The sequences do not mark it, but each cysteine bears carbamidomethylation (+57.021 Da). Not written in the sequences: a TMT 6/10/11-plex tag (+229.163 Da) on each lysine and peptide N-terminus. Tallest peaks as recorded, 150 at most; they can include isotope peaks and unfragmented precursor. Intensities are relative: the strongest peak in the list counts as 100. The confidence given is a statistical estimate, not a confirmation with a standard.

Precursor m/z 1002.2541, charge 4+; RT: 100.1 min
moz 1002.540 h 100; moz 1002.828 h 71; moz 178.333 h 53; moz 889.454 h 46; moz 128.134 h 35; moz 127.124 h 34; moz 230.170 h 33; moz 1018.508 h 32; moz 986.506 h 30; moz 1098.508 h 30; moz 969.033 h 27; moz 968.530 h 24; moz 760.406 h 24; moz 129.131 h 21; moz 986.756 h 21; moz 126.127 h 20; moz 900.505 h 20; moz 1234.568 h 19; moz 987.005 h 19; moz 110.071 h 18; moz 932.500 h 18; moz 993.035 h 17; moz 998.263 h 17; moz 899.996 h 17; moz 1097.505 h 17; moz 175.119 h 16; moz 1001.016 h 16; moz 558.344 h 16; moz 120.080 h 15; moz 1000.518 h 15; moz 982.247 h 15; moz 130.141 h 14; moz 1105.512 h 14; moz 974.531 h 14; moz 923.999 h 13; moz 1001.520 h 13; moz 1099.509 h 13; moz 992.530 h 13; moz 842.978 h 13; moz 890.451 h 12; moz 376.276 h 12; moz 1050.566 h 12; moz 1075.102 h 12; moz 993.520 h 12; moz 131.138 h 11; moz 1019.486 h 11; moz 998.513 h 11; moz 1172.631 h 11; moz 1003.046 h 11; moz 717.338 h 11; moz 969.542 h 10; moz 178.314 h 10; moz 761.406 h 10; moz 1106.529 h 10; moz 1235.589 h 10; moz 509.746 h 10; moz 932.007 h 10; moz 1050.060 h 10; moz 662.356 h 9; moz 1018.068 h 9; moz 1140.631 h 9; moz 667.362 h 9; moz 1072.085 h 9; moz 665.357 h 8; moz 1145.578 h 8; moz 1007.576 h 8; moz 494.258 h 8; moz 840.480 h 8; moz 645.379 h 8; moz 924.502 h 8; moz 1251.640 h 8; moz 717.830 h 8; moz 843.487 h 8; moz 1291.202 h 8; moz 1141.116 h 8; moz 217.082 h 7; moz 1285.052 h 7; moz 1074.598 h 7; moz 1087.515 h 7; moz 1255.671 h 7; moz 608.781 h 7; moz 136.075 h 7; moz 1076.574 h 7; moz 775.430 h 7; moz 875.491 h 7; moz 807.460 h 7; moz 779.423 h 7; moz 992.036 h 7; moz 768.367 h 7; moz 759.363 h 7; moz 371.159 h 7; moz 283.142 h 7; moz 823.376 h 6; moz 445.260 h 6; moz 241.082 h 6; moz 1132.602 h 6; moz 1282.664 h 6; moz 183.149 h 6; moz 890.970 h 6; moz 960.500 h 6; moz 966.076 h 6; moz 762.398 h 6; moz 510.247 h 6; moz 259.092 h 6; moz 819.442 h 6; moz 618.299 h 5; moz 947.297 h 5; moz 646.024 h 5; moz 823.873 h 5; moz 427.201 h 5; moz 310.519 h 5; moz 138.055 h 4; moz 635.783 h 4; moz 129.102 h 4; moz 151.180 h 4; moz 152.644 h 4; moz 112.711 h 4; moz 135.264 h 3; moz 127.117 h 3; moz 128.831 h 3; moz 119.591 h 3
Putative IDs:
1) TNISDEESEQATEMLVHNAQNLM[Oxidation]QSVKETVR [85%]
2) TNISDEESEQATEM[Oxidation]LVHNAQNLMQSVKETVR [5%]
The doubt is over which residue is modified.
Mods: oxidation on M23
Monoisotopic mass: 4004.9825 Da
Precursor mass error: +1.2 ppm
Backbone bonds with an ion: 13 of 30
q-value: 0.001
Taxon: Homo sapiens
Peak annotations (best match):
110.071  Imm-H
126.127  tag reporter
127.124  tag reporter
128.134  tag reporter
129.131  tag reporter
130.141  tag reporter
131.138  tag reporter
175.119  y1
230.170  cleaved tag
445.260  b2
558.344  b3
645.379  b4
667.362  y15^3+
760.406  b5
761.406  b5 13C
775.430  y11^2+
889.454  b6
890.451  b6 13C
932.007  y14^2+
932.500  y14^2+ 13C
968.530  y15-CH4SO^2+
969.033  y15-CH4SO^2+ 13C
969.542  y15-CH4SO^2+ 13C2
992.036  y15-NH3^2+
992.530  y15-NH3^2+ 13C
993.035  y15-NH3^2+ 13C2
1000.518  y15^2+
1001.016  y15^2+ 13C
1001.520  y15^2+ 13C2
1018.068  y16-CH4SO^2+
1018.508  b7
1050.060  y16^2+
1050.566  y16^2+ 13C
1087.515  b8-H2O
1105.512  b8
1234.568  b9

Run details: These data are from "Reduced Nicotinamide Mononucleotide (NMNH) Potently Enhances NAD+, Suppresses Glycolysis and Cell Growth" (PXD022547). The sample comes from Homo sapiens. Experimental condition: material: cultured cells. Enzyme: trypsin. Peptides were fragmented with HCD and the spectra were recorded on Orbitrap Fusion Lumos.